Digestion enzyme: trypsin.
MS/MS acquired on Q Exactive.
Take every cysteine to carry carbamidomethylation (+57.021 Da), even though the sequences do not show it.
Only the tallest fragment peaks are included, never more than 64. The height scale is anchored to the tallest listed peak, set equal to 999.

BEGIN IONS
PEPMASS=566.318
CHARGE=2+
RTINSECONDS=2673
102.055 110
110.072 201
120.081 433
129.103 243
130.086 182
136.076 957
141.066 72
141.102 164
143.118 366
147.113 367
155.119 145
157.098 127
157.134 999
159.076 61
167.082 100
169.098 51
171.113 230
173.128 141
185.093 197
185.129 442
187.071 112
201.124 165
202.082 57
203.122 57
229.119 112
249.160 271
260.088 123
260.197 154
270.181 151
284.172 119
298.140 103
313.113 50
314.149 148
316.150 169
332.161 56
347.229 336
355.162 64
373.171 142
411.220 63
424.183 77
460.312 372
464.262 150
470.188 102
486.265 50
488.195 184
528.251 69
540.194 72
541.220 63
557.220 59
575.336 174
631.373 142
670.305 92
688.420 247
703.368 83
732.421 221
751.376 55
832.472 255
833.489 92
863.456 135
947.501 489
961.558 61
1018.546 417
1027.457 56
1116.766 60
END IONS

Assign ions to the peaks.
147.11 -> y1, 260.20 -> y2, 347.23 -> y3, 460.31 -> y4, 575.34 -> y5, 688.42 -> y6, 832.47 -> y8, 947.50 -> y9, 1018.55 -> y10, 185.13 -> b2, 129.10 -> y1-H2O, 130.09 -> y1-NH3, 157.13 -> a2, 260.09 -> internal DGS, 298.14 -> internal SLD-H2O, 316.15 -> internal SLD, 373.17 -> internal DGSL

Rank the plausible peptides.
IADGSLDLSIK
Chance of being right: 99%

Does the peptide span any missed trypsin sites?
No.

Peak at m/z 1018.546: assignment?
The peak at m/z 1018.546 comes from y10, that is, the last 10 residues (ADGSLDLSIK), charge 1+.